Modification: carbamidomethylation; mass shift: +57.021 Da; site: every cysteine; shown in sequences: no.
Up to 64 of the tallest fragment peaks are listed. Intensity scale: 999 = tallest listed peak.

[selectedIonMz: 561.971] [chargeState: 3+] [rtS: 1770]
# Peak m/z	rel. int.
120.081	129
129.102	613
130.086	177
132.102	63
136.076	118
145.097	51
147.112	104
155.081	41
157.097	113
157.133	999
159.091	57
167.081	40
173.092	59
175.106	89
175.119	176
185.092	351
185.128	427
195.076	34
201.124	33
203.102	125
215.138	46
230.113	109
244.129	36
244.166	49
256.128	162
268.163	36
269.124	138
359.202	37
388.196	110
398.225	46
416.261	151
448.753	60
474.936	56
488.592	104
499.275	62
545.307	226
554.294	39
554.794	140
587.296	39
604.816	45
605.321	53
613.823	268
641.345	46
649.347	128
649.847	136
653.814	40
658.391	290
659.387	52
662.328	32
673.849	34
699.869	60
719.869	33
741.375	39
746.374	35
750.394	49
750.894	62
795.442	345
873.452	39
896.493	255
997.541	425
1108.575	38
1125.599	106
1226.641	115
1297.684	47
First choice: ALTTATQTTHLELQR
Posterior probability: 0.99
Formula: C71H122N22O25
Calculated monoisotopic mass: 1682.8951 Da
Intensity explained: 69%
Cleavages seen: 12 of 14
Source protein: Platelet glycoprotein Ib alpha chain (GP1BA, P07359)
Species: Homo sapiens
Observed mass: 1682.891 Da
Matched peaks: 145.097 = int. TA-CO, 155.081 = int. TA-H2O, 157.133 = a2, 173.092 = int. TA, 175.106 = int. TT-CO, 175.119 = y1, 185.092 = int. TT-H2O, 185.128 = b2, 203.102 = int. TT, 215.138 = int. LT, 230.113 = int. TQ, 268.163 = b3-H2O, 398.225 = y6++, 416.261 = y3, 448.753 = y7++, 499.275 = y8++, 545.307 = y4, 554.294 = y9-H2O++, 554.794 = y9-NH3++, 604.816 = y10-H2O++, 605.321 = y10-NH3++, 613.823 = y10++, 649.347 = y11++, 649.847 = y11++ 13C, 658.391 = y5, 699.869 = y12++, 750.394 = y13++, 750.894 = y13++ 13C, 795.442 = y6, 896.493 = y7, 997.541 = y8, 1108.575 = y9-NH3, 1125.599 = y9, 1226.641 = y10, 1297.684 = y11

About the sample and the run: Taxon: Homo sapiens. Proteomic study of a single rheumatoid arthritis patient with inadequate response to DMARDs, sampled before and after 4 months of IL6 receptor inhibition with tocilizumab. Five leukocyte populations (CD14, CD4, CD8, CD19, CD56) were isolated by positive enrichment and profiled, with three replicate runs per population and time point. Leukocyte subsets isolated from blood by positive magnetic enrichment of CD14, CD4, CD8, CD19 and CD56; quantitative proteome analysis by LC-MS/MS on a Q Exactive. Conditions of this sample: clinical group: rheumatoid arthritis; material: CD14+ monocytes; treatment: tocilizumab; time: 4 months; method: LC-MS/MS Q Exactive. Fragmentation was carried out by HCD.